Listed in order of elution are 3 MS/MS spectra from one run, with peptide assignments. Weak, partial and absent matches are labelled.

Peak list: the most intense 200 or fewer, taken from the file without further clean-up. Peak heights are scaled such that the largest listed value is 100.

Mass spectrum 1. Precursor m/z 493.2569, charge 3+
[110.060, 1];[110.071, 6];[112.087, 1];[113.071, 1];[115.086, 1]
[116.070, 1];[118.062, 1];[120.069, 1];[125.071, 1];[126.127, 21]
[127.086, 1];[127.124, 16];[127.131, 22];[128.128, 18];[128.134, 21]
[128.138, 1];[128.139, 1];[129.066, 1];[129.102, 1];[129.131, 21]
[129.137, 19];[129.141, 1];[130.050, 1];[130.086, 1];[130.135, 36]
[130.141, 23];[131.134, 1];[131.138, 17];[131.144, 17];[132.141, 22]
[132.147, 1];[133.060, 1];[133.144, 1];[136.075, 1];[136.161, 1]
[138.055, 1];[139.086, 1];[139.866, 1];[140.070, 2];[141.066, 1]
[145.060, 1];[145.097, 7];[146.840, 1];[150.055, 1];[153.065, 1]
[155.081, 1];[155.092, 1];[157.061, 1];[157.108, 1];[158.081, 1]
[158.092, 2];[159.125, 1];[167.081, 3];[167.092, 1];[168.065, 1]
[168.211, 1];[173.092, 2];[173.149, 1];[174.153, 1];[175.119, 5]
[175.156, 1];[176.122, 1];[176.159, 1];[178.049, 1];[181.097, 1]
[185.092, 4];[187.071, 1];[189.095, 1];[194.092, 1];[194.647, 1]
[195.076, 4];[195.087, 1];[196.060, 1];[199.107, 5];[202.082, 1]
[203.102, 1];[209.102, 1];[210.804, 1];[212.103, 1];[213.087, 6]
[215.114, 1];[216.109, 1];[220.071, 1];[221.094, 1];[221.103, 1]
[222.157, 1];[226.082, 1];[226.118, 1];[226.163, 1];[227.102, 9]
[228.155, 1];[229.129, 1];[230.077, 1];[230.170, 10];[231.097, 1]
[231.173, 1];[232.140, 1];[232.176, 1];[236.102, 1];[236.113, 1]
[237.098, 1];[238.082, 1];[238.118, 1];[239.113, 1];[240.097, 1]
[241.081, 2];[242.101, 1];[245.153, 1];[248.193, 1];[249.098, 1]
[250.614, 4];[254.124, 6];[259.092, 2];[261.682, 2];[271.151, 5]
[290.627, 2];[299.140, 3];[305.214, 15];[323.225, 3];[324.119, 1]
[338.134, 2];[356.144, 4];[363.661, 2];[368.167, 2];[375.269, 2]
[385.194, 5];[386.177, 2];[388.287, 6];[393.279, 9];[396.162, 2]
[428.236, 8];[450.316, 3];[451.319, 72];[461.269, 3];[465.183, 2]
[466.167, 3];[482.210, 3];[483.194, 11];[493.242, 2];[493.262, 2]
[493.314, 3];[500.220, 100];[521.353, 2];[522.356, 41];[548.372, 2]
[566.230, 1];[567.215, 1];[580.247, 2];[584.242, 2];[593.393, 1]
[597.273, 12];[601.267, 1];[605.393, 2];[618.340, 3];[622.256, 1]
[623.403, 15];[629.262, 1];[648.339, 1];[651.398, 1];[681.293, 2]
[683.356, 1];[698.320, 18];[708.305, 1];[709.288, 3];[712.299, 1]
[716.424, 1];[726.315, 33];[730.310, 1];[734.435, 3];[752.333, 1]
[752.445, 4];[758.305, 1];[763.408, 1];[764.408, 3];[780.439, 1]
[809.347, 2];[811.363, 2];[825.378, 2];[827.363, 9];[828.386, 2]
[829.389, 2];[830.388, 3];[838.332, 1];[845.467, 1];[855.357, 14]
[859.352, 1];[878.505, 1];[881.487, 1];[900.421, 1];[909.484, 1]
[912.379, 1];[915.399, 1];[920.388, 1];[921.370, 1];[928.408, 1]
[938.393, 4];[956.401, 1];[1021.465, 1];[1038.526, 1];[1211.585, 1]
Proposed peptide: unknown

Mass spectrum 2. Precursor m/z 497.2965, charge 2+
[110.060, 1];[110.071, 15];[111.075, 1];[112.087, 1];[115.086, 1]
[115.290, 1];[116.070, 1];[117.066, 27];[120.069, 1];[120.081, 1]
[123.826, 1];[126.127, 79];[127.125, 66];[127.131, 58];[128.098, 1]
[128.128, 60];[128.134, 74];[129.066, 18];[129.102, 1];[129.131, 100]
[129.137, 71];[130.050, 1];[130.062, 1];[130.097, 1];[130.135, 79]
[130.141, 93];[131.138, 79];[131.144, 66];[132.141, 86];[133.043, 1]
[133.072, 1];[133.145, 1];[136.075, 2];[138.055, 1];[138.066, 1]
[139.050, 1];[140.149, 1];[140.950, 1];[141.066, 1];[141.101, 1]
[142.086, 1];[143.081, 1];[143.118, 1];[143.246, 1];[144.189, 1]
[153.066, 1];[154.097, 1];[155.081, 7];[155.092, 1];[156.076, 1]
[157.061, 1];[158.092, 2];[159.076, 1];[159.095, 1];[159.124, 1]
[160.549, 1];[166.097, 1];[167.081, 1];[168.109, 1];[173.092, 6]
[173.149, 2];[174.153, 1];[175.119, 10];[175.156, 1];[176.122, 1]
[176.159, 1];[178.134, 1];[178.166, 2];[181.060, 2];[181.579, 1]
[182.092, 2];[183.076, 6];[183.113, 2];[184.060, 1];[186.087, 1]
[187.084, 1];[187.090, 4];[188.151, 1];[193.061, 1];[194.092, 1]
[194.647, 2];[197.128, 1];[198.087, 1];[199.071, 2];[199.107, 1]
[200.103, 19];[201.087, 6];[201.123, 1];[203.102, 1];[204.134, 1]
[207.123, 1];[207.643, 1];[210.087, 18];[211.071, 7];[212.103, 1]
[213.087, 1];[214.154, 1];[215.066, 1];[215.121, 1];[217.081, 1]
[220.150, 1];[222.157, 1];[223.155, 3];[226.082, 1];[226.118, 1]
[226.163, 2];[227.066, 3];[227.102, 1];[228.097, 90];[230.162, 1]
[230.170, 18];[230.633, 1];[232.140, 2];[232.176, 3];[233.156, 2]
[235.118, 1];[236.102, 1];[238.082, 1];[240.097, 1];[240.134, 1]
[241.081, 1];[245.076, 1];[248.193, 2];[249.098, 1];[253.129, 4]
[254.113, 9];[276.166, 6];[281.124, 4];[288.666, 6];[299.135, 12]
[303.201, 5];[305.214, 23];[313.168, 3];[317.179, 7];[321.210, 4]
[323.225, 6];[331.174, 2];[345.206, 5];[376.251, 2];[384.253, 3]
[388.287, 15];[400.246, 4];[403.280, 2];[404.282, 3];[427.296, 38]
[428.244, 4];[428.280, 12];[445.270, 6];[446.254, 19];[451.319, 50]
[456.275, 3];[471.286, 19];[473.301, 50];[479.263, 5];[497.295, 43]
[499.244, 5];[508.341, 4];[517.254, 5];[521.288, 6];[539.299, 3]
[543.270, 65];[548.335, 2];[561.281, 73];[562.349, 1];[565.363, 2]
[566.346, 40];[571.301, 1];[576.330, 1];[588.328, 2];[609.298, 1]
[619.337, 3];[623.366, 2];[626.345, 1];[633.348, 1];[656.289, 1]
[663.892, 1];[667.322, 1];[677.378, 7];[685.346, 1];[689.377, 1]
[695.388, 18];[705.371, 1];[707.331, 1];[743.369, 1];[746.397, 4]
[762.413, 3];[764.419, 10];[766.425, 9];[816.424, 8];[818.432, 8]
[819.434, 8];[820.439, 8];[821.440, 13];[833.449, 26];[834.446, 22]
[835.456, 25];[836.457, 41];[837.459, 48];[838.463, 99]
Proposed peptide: no peptide assigned

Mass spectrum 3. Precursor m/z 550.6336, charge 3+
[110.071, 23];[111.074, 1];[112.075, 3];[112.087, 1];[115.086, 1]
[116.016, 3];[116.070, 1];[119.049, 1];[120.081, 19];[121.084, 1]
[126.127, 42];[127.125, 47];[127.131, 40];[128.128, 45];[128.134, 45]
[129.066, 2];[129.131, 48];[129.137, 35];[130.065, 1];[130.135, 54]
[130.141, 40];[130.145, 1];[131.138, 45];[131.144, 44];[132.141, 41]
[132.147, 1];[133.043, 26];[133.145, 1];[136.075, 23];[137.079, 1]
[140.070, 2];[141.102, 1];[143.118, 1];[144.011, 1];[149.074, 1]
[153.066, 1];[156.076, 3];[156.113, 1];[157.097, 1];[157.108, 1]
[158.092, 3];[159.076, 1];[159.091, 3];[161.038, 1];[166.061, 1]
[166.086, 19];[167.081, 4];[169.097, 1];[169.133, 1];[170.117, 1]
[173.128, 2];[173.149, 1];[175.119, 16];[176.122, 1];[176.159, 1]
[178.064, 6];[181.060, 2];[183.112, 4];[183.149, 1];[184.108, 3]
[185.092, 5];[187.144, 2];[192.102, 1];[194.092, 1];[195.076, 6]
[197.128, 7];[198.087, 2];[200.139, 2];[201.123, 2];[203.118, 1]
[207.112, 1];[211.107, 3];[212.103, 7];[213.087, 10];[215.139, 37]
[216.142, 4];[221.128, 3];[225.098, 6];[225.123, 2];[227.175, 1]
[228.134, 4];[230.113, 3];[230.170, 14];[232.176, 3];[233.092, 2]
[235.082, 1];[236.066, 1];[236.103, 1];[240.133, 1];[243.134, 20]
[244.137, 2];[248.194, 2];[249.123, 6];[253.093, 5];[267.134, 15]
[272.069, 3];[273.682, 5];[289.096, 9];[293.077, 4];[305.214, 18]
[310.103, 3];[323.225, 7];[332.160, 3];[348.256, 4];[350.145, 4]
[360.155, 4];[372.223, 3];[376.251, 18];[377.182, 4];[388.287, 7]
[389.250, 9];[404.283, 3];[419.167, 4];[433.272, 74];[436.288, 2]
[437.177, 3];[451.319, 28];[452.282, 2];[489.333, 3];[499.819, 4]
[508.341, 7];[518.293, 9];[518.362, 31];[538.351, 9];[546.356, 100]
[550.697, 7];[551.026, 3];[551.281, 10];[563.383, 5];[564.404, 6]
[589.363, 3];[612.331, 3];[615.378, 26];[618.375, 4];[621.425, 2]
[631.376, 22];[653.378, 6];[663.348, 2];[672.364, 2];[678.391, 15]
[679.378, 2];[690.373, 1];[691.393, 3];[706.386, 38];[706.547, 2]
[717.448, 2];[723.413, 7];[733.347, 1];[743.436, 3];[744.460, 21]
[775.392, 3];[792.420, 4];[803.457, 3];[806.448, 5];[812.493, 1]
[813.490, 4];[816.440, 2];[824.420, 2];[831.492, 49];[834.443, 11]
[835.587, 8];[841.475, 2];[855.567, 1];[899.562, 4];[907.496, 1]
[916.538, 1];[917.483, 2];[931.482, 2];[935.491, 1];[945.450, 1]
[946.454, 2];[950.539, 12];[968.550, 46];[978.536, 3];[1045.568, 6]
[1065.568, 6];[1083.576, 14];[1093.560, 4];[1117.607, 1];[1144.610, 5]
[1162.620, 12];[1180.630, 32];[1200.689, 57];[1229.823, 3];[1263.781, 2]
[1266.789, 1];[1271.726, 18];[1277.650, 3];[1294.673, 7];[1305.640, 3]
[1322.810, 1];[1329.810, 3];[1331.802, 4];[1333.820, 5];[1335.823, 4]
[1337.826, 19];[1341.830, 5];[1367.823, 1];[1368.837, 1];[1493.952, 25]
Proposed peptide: unidentified

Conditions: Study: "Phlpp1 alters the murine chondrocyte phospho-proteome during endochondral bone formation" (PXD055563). Source organism: Mus musculus. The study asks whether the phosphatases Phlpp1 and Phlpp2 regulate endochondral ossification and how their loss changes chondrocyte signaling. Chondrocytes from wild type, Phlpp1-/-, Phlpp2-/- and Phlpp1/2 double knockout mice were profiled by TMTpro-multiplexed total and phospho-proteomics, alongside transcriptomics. Digestion enzyme: trypsin. Instrument = Orbitrap Fusion Lumos.